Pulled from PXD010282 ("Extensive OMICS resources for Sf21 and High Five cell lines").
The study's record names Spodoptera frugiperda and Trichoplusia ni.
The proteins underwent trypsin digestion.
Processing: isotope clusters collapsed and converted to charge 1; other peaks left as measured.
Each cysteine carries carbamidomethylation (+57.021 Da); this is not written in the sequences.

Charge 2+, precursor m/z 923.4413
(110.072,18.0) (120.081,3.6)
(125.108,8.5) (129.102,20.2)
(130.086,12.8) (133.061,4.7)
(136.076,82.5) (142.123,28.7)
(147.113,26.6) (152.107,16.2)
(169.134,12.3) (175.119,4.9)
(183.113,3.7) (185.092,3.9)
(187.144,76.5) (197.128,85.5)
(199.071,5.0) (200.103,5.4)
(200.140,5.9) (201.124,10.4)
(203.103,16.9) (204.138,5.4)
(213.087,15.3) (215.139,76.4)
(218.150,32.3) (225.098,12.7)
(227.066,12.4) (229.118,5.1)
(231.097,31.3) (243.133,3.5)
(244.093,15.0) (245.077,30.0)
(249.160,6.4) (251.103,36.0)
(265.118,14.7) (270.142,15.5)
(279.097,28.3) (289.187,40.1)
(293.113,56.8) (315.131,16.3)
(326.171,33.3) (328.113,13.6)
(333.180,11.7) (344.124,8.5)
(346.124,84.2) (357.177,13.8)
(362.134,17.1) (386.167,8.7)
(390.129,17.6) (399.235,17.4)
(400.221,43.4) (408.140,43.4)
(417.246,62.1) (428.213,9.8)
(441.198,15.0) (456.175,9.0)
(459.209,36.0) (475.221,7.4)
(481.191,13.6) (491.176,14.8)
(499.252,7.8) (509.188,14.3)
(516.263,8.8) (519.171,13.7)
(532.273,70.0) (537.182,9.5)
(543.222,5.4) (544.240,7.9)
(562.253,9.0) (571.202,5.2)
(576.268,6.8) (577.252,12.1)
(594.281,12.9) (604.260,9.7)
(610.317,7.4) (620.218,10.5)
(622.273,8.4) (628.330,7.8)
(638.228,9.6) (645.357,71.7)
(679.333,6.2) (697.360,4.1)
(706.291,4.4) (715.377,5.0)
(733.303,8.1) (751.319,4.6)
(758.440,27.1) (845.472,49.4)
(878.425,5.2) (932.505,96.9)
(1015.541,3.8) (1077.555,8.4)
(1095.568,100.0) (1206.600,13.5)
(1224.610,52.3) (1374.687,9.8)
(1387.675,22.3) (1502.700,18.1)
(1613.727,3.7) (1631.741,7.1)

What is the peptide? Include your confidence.
LTEDYEYSSILDQAAK [99%]

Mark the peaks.
147.113 → y1
218.150 → y2
289.187 → y3
417.246 → y4
532.273 → y5
645.357 → y6
758.440 → y7
845.472 → y8
932.505 → y9
1095.568 → y10
1224.610 → y11
1387.675 → y12
1502.700 → y13
1631.741 → y14
215.139 → b2
459.209 → b4
622.273 → b5
751.319 → b6
129.102 → y1-18
130.086 → y1-17
200.140 → y2-18
201.124 → y2-17
399.235 → y4-18
400.221 → y4-17
628.330 → y6-17
1077.555 → y10-18
1206.600 → y11-18
1613.727 → y14-18
197.128 → b2-18
326.171 → b3-18
441.198 → b4-18
604.260 → b5-18
733.303 → b6-18
187.144 → a2
594.281 → a5
200.103 → int(QA)
203.103 → int(TE-28)
213.087 → int(TE-18)
227.066 → int(ED-18)
229.118 → int(LD)
231.097 → int(TE)
244.093 → int(DQ)
245.077 → int(ED)
251.103 → int(YS)
265.118 → int(YE-28)
279.097 → int(DY)
293.113 → int(YE)
315.131 → int(DQA)
328.113 → int(TED-18)
346.124 → int(TED)
357.177 → int(LDQ)
386.167 → int(DQAA)
390.129 → int(EDY-18)
408.140 → int(EDY)
428.213 → int(LDQA)
456.175 → int(YEY)
509.188 → int(TEDY)
537.182 → int(EDYE)
571.202 → int(DYEY)
136.076 → imm(Y)